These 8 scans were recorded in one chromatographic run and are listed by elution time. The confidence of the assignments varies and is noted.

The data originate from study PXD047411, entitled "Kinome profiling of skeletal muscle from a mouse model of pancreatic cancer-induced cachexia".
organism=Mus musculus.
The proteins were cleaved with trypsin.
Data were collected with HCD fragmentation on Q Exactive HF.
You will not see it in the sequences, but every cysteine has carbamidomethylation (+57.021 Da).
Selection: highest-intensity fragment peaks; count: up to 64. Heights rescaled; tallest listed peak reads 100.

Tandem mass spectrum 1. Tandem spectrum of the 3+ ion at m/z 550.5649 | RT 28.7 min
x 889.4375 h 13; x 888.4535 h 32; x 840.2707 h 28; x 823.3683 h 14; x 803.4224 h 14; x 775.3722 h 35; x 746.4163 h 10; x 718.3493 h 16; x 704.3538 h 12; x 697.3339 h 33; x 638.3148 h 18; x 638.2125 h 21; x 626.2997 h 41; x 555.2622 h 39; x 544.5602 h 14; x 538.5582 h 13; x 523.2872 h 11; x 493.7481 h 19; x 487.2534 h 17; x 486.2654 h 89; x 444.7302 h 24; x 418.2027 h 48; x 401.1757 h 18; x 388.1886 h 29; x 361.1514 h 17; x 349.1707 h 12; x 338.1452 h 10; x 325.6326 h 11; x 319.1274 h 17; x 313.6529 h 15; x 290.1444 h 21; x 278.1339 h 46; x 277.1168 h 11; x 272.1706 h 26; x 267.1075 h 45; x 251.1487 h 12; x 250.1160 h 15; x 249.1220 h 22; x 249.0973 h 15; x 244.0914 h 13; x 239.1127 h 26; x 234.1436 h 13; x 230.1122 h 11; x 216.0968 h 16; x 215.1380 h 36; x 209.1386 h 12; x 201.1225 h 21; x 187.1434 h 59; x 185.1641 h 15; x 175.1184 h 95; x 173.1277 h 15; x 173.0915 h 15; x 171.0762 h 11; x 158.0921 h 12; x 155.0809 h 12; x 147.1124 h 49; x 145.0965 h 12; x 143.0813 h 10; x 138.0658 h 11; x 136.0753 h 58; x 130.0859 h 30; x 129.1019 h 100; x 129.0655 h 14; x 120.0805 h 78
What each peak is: 175.1184 y1, 120.0805 F immonium, 418.2027 y3, 278.1339 y4++, 267.1075 b2, 626.2997 y5, 555.2622 y4, 697.3339 y6, 840.2707 b7, 239.1127 a2, 290.1444 y2, 401.1757 y3-NH3, 249.0973 b2-H2O, 313.6529 y5++, 544.5602 prec-H2O+++, 349.1707 y6++, 158.0921 y1-NH3, 338.1452 b3
Top candidate: HEAFESDLAAHQDR + an aluminium ion in place of three protons (+23.958 Da) (site open)
Certainty: very likely, 90%
Measured neutral mass: 1648.673 Da

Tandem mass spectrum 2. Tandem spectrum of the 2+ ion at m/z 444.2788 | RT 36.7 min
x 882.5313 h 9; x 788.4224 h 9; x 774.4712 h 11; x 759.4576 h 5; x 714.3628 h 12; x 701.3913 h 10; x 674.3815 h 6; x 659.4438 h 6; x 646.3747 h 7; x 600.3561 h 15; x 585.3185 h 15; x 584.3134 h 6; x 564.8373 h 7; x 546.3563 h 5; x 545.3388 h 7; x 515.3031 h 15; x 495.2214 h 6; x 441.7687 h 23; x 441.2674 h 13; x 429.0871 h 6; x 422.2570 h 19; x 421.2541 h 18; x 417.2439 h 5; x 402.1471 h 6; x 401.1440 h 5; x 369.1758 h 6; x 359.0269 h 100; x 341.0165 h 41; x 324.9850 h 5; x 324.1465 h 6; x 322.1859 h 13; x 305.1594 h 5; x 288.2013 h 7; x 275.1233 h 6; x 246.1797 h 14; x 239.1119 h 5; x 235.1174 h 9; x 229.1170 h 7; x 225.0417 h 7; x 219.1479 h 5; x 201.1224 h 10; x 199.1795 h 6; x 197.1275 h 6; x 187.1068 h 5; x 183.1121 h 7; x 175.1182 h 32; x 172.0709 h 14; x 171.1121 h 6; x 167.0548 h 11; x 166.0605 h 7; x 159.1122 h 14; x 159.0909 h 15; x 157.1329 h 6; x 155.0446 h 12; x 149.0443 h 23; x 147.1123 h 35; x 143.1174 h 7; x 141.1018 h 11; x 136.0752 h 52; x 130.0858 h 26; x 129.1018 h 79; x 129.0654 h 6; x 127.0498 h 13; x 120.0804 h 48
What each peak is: -
Top candidate: none found
Measured neutral mass: 886.543 Da

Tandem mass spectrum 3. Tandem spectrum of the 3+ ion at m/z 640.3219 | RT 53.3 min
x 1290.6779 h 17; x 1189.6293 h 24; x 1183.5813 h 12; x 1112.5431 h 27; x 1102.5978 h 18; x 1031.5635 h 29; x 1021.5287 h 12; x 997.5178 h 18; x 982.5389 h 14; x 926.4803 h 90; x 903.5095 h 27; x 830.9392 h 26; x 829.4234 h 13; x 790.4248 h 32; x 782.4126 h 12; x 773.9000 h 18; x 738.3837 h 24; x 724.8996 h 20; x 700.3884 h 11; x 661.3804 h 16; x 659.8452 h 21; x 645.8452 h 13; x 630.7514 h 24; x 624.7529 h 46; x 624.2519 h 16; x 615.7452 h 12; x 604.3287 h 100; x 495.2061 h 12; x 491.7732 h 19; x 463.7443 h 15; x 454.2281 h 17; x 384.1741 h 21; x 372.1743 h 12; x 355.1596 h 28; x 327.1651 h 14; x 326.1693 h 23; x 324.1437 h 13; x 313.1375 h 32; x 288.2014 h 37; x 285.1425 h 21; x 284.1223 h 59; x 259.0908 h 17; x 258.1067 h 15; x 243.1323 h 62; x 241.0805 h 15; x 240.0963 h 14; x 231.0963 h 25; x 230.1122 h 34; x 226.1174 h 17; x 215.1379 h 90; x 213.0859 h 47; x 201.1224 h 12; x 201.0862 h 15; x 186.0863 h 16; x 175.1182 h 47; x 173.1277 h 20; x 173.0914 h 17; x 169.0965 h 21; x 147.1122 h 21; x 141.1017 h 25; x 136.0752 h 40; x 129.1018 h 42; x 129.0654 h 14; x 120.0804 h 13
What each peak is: 604.3287 y11++, 175.1182 y1, 830.9392 y15++, 231.0963 a2, 1189.6293 y11-H2O, 326.1693 internal PDL, 659.8452 y12-NH3++, 724.8996 y13++, 491.7732 y9++, 773.9000 y14-NH3++, 259.0908 b2, 454.2281 internal PDLQ, 241.0805 b2-H2O, 982.5389 y9, 782.4126 y14++
Top candidate: EEPDLQPQPASDALRPR
Certainty: very likely, 90%
Modified residues: none | Theoretical neutral mass: 1917.9545 Da | Species: Mus musculus | Measured neutral mass: 1917.944 Da

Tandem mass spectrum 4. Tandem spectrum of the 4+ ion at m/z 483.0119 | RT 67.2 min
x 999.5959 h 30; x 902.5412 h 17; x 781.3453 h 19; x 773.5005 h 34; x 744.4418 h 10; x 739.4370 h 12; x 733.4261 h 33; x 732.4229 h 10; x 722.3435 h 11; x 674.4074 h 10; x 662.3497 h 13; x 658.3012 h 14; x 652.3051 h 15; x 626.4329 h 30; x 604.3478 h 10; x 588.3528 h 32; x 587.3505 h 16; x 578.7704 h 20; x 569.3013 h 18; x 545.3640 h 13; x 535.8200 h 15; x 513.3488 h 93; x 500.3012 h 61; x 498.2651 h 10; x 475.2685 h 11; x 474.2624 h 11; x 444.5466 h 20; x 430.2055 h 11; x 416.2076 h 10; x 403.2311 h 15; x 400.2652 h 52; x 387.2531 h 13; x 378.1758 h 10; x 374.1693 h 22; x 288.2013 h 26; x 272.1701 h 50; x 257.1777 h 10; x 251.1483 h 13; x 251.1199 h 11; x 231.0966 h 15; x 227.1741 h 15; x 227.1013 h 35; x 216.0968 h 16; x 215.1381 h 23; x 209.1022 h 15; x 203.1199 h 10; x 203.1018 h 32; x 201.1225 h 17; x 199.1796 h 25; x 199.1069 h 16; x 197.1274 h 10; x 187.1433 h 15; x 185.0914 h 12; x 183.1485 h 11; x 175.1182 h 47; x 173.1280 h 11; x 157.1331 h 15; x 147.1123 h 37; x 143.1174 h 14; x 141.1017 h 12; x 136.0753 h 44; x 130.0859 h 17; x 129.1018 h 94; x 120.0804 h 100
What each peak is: 120.0804 F immonium, 513.3488 y4, 500.3012 y8++, 400.2652 y3, 272.1701 y2, 175.1182 y1, 227.1013 internal PE, 773.5005 y6, 999.5959 y8, 626.4329 y5, 199.1796 internal LL-CO, 374.1693 internal PEF, 578.7704 b10++, 902.5412 y7, 216.0968 a2, 199.1069 internal PE-CO, 403.2311 y10+++, 209.1022 internal HA, 535.8200 y9++, 652.3051 b11++, 227.1741 internal LL, 387.2531 y6++, 251.1483 internal HL, 430.2055 b7++, 722.3435 b6, 257.1777 y4++, 604.3478 y10++
Top candidate: NEDHLLHAPEFIIKPR
Certainty: near certain, 99%
Modified residues: none | Theoretical neutral mass: 1928.0268 Da | Species: Mus musculus | Measured neutral mass: 1928.018 Da

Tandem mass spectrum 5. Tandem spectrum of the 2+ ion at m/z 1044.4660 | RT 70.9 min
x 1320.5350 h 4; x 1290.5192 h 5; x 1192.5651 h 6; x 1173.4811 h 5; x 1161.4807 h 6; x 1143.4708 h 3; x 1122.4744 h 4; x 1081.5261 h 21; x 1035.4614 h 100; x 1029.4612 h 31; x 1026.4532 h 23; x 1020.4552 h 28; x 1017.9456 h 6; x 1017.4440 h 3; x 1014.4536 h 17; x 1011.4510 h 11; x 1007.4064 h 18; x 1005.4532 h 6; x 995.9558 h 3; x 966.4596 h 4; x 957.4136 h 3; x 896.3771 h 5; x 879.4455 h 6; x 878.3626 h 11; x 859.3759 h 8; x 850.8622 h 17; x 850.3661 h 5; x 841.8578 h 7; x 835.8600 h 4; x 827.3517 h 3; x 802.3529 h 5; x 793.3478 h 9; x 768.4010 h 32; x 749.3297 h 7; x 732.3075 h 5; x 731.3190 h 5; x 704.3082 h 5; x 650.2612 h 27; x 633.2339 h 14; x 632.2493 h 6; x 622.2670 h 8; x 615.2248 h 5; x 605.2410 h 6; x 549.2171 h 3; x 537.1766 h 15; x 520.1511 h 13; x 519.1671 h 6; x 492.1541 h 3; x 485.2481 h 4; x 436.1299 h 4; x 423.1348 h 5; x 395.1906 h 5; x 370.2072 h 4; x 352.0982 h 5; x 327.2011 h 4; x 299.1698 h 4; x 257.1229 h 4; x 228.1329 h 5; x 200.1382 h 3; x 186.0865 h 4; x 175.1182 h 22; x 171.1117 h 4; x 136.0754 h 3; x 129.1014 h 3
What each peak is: -
Top candidate: unidentified
Measured neutral mass: 2086.917 Da

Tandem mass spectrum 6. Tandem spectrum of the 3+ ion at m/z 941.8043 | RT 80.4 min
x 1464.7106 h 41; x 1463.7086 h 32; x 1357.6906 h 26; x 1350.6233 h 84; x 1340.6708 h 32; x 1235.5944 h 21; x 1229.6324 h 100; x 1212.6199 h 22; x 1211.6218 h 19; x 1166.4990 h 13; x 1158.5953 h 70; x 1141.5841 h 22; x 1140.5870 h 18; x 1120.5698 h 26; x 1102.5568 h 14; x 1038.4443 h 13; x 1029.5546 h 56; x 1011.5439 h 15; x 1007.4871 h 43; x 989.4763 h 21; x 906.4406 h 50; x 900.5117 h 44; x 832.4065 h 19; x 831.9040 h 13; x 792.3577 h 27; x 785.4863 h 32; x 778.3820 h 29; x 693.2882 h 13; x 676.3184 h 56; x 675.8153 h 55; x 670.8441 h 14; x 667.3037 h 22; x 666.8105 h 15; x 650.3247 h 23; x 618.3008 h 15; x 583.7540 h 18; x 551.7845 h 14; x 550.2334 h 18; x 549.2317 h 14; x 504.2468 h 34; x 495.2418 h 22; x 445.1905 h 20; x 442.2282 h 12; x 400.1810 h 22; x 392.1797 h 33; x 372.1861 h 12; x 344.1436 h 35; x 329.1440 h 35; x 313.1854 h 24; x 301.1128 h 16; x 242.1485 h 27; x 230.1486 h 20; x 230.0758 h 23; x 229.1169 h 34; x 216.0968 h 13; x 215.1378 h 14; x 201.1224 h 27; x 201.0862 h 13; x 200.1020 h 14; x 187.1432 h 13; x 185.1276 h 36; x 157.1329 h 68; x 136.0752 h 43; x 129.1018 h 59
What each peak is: 1350.6233 b12, 157.1329 a2, 906.4406 b8, 1464.7106 b13 13C, 185.1276 b2, 1463.7086 b13, 1340.6708 y12-NH3, 1357.6906 y12, 670.8441 y12-NH3++
Top candidate: LALAETFCLNCGILALDEPTTNLDR via the M+3 peak
Certainty: toss-up, 45%
Measured neutral mass: 2822.391 Da (M+3 peak)

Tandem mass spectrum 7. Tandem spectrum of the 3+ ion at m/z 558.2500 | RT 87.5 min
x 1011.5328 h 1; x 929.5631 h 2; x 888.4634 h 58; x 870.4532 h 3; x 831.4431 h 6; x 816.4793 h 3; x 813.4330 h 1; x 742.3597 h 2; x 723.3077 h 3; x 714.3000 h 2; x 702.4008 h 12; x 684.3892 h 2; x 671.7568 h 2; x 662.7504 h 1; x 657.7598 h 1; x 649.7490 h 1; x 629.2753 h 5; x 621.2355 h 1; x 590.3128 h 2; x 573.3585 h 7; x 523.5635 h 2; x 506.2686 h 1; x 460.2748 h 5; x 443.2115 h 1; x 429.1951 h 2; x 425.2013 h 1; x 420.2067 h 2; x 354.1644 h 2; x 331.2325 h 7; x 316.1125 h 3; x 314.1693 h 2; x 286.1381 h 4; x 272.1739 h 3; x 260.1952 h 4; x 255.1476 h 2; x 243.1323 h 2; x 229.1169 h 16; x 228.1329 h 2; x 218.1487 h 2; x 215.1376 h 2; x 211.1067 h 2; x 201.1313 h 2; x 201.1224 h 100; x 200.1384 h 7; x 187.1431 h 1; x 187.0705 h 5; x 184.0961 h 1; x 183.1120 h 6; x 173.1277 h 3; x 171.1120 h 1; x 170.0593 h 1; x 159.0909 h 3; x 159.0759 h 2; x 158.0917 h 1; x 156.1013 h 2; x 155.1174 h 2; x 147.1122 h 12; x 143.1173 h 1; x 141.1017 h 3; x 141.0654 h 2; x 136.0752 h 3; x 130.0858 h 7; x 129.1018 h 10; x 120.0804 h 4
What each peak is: 201.1224 y2-NH3, 147.1122 y1, 129.1018 y1-H2O, 200.1384 a2, 331.2325 y3, 130.0858 y1-NH3, 723.3077 y13++, 218.1487 y2, 714.3000 y6, 211.1067 b2-NH3, 228.1329 b2
Top candidate: NLTEEMAGLDETIAK, carrying a calcium ion in place of two protons (+37.947 Da) at an undetermined site
Certainty: toss-up, 40%
Measured neutral mass: 1671.728 Da

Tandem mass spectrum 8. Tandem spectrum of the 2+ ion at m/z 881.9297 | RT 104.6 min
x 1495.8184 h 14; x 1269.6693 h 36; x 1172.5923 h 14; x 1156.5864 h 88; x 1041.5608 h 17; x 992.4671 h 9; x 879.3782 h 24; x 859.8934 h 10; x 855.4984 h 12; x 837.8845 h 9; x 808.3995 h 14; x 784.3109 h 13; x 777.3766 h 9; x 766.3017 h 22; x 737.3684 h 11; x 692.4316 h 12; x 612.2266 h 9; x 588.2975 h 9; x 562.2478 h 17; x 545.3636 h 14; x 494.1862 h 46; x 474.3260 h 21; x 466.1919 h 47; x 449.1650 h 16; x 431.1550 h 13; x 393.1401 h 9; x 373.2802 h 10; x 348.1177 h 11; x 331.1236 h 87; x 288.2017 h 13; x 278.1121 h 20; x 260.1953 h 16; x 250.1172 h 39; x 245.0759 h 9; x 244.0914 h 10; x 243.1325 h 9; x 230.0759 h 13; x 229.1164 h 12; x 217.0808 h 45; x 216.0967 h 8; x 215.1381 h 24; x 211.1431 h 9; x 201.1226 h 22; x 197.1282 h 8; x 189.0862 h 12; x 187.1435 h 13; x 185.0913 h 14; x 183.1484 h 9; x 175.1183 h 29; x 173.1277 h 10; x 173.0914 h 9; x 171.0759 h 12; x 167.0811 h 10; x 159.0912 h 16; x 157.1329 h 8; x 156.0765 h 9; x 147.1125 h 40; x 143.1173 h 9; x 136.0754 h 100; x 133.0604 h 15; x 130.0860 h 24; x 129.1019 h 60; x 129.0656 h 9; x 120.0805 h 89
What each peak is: 136.0754 Y immonium, 120.0805 F immonium, 1156.5864 y10, 331.1236 b3, 129.1019 y1-H2O, 466.1919 a4, 494.1862 b4, 217.0808 b2, 147.1125 y1, 250.1172 internal NY-CO, 1269.6693 y11, 130.0860 y1-NH3, 215.1381 internal TI, 201.1226 internal IN[Deamidated]-CO, 474.3260 y4, 278.1121 internal NY, 1041.5608 y9, 260.1953 y2, 545.3636 y5, 230.0759 internal DN, 187.1435 internal TI-CO, 692.4316 y6, 855.4984 y7, 229.1164 internal IN[Deamidated], 189.0862 a2, 373.2802 y3, 173.0914 internal AT, 393.1401 internal DNY, 197.1282 internal TI-H2O
Top candidate: TDNYIN[Deamidated]GEYFATIIK
Certainty: near certain, 99%
Modified residues: deamidation on N6 | Theoretical neutral mass: 1761.8461 Da | Species: Mus musculus | Measured neutral mass: 1761.845 Da